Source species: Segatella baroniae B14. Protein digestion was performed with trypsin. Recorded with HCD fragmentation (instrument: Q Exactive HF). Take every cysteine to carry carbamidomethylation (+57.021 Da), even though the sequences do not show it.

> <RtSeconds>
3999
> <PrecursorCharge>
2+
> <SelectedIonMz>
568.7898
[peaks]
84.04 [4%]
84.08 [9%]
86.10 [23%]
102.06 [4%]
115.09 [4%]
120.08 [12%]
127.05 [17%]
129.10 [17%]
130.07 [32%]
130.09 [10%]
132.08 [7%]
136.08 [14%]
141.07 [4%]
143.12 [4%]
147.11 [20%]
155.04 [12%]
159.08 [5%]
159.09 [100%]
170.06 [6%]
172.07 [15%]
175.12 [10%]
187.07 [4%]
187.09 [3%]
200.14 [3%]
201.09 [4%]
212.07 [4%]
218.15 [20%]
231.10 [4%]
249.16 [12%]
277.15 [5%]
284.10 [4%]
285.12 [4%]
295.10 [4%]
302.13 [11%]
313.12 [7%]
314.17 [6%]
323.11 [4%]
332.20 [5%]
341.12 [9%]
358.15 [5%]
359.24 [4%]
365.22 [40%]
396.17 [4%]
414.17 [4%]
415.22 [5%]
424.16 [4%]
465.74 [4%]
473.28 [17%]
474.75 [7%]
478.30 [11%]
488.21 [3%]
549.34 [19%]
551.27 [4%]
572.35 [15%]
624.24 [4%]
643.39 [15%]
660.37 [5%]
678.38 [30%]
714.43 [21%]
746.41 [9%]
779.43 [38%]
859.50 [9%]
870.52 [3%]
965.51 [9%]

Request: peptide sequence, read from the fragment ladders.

Precursor: m/z 568.7898; charge: 2+; neutral mass: 1135.565 Da.

y-ion ladder, read starting at the C-terminus, from H2O plus a proton (19.018):
y1 147.11: +128.09 = K
y2 218.15: +71.04 = A
y3 365.22: +147.07 = F
y4 478.30: +113.08 = L/I
y5 549.34: +71.04 = A
y6 678.38: +129.04 = E
y7 779.43: +101.05 = T
y8 965.51: +186.08 = W
Last y -> MH+ (whole peptide): 171.06 = a gap (could be G + N, in either order)

The b series is read from the N-terminus and starts from a proton (1.007):
b2 172.07: +171.06 = a gap (could be G + N, in either order)
b3 358.15: +186.08 = W

These steps get as far as [171.06]WTEALFAK, leaving the gaps open. Read L as L or I.

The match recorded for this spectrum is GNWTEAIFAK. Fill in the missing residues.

The gap of 171.06 is GN, calculated 171.064.
Total: 1135.566 Da calculated, 1135.565 Da from the precursor.

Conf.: secure, 99%
Labelled peaks:
147.11  y1
218.15  y2
365.22  y3
478.30  y4
549.34  y5
678.38  y6
779.43  y7
965.51  y8
172.07  b2
358.15  b3
129.10  y1-H2O
130.09  y1-NH3
200.14  y2-H2O
660.37  y6-H2O
474.75  y8-NH3++
155.04  b2-NH3
341.12  b3-NH3
201.09  int EA
231.10  int TE
302.13  int TEA
314.17  int EAI
332.20  int AIF
415.22  int TEAI
488.21  int WTEA
84.04  immonium E-H2O
84.08  immonium K-NH3
86.10  immonium L/I
102.06  immonium E
120.08  immonium F
159.09  immonium W